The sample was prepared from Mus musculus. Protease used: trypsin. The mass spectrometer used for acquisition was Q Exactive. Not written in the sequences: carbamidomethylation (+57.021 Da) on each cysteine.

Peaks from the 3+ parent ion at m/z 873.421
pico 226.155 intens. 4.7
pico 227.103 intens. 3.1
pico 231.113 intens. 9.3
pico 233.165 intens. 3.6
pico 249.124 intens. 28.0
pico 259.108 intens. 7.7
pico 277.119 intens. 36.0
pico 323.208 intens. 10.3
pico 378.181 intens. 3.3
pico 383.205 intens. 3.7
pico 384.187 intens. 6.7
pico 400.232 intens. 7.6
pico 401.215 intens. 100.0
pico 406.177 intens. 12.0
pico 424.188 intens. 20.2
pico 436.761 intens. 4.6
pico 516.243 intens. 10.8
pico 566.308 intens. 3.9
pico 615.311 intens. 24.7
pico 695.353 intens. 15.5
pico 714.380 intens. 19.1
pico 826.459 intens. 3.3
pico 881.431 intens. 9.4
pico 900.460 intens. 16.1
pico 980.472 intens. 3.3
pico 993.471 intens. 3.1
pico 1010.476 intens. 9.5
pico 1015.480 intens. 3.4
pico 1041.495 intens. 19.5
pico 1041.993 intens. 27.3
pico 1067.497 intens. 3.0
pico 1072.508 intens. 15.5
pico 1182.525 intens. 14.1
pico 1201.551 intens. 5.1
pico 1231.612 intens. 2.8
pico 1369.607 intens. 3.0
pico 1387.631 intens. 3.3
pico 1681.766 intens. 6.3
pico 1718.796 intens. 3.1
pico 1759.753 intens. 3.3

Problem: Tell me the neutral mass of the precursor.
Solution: 2617.241 Da, which is the difference m/z − 1.00728 multiplied by 3.

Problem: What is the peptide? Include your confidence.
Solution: {"EFFLPPKGWEWEGDWVVDPER": "99%"}

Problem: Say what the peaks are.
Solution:
m/z 226.155: internal PK
m/z 227.103: internal PE
m/z 249.124: a(2)
m/z 259.108: b(2)-H2O
m/z 277.119: b(2)
m/z 323.208: internal PPK
m/z 383.205: y(3)-H2O
m/z 384.187: y(3)-NH3
m/z 401.215: y(3)
m/z 406.177: b(3)-H2O
m/z 424.188: b(3)
m/z 516.243: y(4)
m/z 566.308: internal PPKGW
m/z 615.311: y(5)
m/z 695.353: internal PPKGWE
m/z 714.380: y(6)
m/z 900.460: y(7)
m/z 993.471: b(16)-H2O(2+)
m/z 1015.480: y(8)
m/z 1041.495: y(17)(2+)
m/z 1041.993: y(17)(2+)+i
m/z 1072.508: y(9)
m/z 1201.551: y(10)
m/z 1231.612: b(10)
m/z 1387.631: y(11)
m/z 1718.796: b(14)

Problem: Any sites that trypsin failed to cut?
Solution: Yes: after K7 (1 in all).